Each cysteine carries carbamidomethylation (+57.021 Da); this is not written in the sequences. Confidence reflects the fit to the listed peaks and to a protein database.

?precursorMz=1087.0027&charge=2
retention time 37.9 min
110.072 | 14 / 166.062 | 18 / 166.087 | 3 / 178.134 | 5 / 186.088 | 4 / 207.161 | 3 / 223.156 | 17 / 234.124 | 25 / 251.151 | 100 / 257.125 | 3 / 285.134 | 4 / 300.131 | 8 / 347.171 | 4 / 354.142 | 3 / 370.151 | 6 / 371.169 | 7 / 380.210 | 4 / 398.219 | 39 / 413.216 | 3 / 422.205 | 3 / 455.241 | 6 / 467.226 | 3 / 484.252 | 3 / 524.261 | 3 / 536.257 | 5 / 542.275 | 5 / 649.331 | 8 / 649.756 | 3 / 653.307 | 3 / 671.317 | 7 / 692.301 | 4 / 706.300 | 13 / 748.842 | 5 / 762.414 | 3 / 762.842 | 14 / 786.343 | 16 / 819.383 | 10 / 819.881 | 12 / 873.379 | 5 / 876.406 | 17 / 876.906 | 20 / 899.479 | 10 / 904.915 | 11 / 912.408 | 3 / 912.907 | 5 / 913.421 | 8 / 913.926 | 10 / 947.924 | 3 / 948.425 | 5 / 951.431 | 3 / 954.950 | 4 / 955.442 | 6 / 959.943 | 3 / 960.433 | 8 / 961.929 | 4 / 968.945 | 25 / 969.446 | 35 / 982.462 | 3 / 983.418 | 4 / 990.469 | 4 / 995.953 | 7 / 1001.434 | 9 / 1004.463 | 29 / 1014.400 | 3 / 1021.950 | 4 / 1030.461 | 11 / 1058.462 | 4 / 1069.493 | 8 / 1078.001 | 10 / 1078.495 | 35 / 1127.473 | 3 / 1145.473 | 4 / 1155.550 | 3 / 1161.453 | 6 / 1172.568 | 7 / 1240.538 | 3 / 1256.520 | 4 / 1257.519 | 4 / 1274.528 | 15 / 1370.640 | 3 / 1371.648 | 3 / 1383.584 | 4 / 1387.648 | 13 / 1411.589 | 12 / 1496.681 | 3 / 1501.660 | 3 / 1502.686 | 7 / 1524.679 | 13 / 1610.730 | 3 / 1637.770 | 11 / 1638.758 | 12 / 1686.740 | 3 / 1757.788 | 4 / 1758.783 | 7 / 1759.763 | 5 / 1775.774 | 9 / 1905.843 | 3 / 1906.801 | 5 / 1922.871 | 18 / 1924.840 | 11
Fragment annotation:
166.087: y1 +F
422.205: y4 +GQA
649.331: y6 +LN
762.414: y7 +L
899.479: y8 +H
1172.568: y11 +GSE
1502.686: y14 +DSQ
1775.774: y17 +GSE
1922.871: y18 +F
961.929: y18++
1030.461: y19++ +H
251.151: b2 +LH
398.219: b3 +F
455.241: b4 +G
542.275: b5 +S
671.317: b6 +E
786.343: b7 +D
873.379: b8 +S
1001.434: b9 +Q
1058.462: b10 +G
1274.528: b12 +SE
1411.589: b13 +H
706.300: b13++
1524.679: b14 +L
762.842: b14++
1637.770: b15 +L
819.383: b15++
876.406: b16++ +N
904.915: b17++ +G
968.945: b18++ +Q
1004.463: b19++ +A
347.171: y3-H2O
1155.550: y11-NH3
1370.640: y13-NH3
1757.788: y17-H2O
1905.843: y18-NH3
1021.950: y19-NH3++
380.210: b3-H2O
524.261: b5-H2O
653.307: b6-H2O
983.418: b9-H2O
1127.473: b11-H2O
1256.520: b12-H2O
959.943: b18-H2O++
960.433: b18-NH3++
995.953: b19-NH3++
223.156: a2
1496.681: a14
1078.001: parent-H2O++
1078.495: parent-NH3++
186.088: internal QG
257.125: internal GQA
285.134: internal HF
300.131: internal NGQ
354.142: internal SEH
371.169: internal NGQA
413.216: internal LNGQ
467.226: internal SEHL
110.072: imm(H)
819.881: b15++ isotope
876.906: b16++ isotope
969.446: b18++ isotope
1257.519: b12-H2O isotope
1371.648: y13-NH3 isotope
1758.783: y17-H2O isotope
Candidates: {"LHFGSEDSQGSEHLLNGQAF": 0.99}
Elemental formula: C94H137N27O33
Theoretical neutral mass: 2171.9872 Da
Precursor error: +1.7 ppm
Intensity explained: 77%
Backbone bonds with an ion: 18 of 19
Source protein: Carbonic anhydrase-related protein 10 (CA10, Q9NS85)
Neutral mass: 2171.991 Da
Order taken from the database: S11-E12

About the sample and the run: Organism(s): Homo sapiens. The spectra were recorded with HCD fragmentation.